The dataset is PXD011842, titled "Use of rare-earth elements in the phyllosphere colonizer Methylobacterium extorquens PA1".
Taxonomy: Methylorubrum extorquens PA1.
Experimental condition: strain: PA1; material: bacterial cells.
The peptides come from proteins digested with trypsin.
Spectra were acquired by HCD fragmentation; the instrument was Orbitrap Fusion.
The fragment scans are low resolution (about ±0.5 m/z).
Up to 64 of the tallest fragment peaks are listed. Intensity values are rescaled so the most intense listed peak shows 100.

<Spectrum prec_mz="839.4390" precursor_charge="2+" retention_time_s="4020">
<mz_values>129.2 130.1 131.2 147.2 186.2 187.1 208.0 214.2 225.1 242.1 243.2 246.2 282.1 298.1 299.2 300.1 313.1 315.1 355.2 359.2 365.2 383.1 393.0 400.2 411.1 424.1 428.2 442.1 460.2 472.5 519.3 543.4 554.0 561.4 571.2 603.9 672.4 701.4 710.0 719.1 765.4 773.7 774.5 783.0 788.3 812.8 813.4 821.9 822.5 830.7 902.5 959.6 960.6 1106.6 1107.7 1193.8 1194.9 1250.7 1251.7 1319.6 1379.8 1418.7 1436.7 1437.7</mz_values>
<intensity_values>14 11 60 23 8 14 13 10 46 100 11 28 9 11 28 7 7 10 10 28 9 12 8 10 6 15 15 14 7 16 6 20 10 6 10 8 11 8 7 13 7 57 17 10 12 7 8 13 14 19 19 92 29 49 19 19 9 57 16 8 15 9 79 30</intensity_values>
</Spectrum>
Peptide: LQGEGSFGETEALLVK
Certainty: near certain
Modified residues: none
Chemical formula: C74H120N18O26
Theoretical neutral mass: 1676.8621 Da
Error: +0.8 ppm
Intensity explained: 74%
Order not fixed by the main ion series: E9-T10
Peak identities:
| m/z | ion |
|---|---|
| 242.1 | b2 |
| 959.6 | y9 |
| 1436.7 | y14 |
| 773.7 | y7 or y15-H2O++ |
| 1250.7 | y12 |
| 1106.6 | y10 |
| 225.1 | b2-NH3 |
| 1437.7 | y14 isotope |
| 960.6 | y9 isotope |
| 359.2 | y3 |
| 299.2 | b3 |
| 246.2 | y2 |
| 147.2 | y1 |
| 543.4 | y5 |
| 1193.8 | y11 |
| 902.5 | y8 |
| 1107.7 | y10 isotope |
| 830.7 | precursor-H2O++ |
| 1251.7 | y12 isotope |
| 472.5 | y4 |
| 428.2 | b4 |
| 1379.8 | y13 |
| 129.2 | y1-H2O |
| 719.1 | y14++ |
| 672.4 | y6 |
| 214.2 | a2 |
| 554.0 | y10++ |
| 783.0 | y15++ |
| 400.2 | a4 |
| 1418.7 | y14-H2O |
| 1194.9 | y11 isotope |
| 282.1 | b3-NH3 |
| 701.4 | b7-H2O |
| 1319.6 | b13 |
| 710.0 | y14-H2O++ |
| 411.1 | b4-NH3 |